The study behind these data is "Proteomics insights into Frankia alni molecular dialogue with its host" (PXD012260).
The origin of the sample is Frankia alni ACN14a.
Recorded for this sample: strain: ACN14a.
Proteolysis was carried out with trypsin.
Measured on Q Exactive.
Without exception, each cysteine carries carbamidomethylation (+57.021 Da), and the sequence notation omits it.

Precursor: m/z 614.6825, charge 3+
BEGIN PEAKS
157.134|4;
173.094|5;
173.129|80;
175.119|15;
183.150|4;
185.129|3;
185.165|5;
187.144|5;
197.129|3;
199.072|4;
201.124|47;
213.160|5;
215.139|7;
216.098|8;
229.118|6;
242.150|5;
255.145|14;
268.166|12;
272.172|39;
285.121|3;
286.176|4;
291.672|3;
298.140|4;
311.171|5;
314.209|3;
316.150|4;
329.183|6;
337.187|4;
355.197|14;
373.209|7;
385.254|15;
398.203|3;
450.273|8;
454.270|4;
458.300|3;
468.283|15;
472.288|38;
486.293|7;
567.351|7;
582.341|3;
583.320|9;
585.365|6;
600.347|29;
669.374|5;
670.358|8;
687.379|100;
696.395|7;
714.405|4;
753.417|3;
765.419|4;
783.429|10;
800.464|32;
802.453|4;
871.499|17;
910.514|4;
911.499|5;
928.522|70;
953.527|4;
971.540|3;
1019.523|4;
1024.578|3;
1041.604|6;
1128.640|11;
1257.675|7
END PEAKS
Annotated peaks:
| m/z | ion |
|---|---|
| 175.119 | y1 +R |
| 272.172 | y2 +P |
| 385.254 | y3 +L |
| 472.288 | y4 +S |
| 600.347 | y5 +Q |
| 687.379 | y6 +S |
| 800.464 | y7 +I |
| 871.499 | y8 +A |
| 928.522 | y9 +G |
| 1041.604 | y10 +I |
| 1128.640 | y11 +S |
| 1257.675 | y12 +E |
| 201.124 | b2 +SL |
| 373.209 | b4 +AT |
| 486.293 | b5 +L |
| 585.365 | b6 +V |
| 714.405 | b7 +E |
| 971.540 | b10 +SIG |
| 255.145 | y2-NH3 |
| 582.341 | y5-H2O |
| 583.320 | y5-NH3 |
| 291.672 | y5-H2O++ |
| 669.374 | y6-H2O |
| 670.358 | y6-NH3 |
| 910.514 | y9-H2O |
| 911.499 | y9-NH3 |
| 355.197 | b4-H2O |
| 468.283 | b5-H2O |
| 567.351 | b6-H2O |
| 696.395 | b7-H2O |
| 783.429 | b8-H2O |
| 953.527 | b10-H2O |
| 173.129 | a2 |
| 458.300 | a5 |
| 157.134 | int. LA-CO |
| 173.094 | int. AT |
| 185.129 | int. LA |
| 185.165 | int. LV-CO |
| 187.144 | int. TL-CO |
| 197.129 | int. TL-H2O |
| 213.160 | int. LV |
| 215.139 | int. TL |
| 216.098 | int. SQ |
| 229.118 | int. VE |
| 242.150 | int. IGA |
| 268.166 | int. LAT-H2O |
| 286.176 | int. LAT |
| 298.140 | int. VES-H2O |
| 311.171 | int. ISQ-H2O |
| 314.209 | int. TLV |
| 316.150 | int. VES |
| 329.183 | int. ISQ |
Likeliest peptide: SLATLVESIGAISQSLPR
Confidence: 99%
Formula: C80H140N22O27 | Monoisotopic mass: 1841.0258 Da | Precursor mass error: -0.1 ppm | Intensity explained: 94% | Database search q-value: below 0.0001 | Source protein: Aminopeptidase N (FRAAL1858, Q0RPM3) | Organism: Frankia alni | Precursor neutral mass: 1841.026 Da